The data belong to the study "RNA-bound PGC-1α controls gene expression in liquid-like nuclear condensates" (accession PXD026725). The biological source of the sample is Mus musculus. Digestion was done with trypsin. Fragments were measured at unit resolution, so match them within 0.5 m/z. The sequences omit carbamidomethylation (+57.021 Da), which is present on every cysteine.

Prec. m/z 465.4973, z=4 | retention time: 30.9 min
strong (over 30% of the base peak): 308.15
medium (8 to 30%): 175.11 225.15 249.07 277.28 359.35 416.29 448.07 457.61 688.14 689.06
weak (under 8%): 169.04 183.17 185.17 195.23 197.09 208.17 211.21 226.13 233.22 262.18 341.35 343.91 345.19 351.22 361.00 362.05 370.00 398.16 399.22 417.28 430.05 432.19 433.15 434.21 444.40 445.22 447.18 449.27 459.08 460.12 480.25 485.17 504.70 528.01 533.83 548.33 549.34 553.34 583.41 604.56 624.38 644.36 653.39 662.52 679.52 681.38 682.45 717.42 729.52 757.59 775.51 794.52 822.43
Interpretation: LFSHPREPTLGAHGPSR [0.99]
Mods: none; Molecular formula: C82H127N27O23; Error: +0.2 ppm; Matched intensity: 28%; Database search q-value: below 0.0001; Residues whose order the peaks leave open: L1-H4, P5-P8
Fragment assignments: y1 = 175.11, y2 = 262.18, y3 = 359.35, y4 = 416.29, y5 = 553.34, y5^2 = 277.28, y6 = 624.38, y7 = 681.38, y8 = 794.52, y9^2 = 448.07, y13^2 = 688.14, a2 = 233.22, y4 iso1 = 417.28